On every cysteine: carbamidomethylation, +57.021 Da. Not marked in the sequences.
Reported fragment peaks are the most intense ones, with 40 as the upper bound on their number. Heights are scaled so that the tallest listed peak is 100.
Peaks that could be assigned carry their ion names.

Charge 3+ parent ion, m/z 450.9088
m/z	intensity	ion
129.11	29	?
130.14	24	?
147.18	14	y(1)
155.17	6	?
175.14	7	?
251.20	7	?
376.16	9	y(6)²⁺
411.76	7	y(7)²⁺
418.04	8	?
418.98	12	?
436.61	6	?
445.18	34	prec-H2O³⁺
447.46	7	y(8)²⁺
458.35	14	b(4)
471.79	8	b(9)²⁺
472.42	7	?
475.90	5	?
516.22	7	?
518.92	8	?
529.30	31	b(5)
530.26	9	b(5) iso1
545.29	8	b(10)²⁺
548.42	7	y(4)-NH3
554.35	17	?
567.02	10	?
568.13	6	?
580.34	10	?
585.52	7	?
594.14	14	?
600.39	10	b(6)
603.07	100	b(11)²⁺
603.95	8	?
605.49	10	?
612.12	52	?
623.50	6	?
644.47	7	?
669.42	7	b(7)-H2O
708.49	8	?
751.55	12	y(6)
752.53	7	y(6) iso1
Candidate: TRAEAASVRFDK
How sure: almost certain, 99%
Close rivals: none in contention
Theoretical neutral mass: 1349.7052 Da
Mass error: -0.4 ppm
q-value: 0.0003
Precursor neutral mass: 1349.705 Da

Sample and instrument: Species: Methylorubrum extorquens PA1. Digestion: trypsin. Instrument = Orbitrap Fusion; fragmentation = HCD. Fragment tolerance: 0.5 m/z.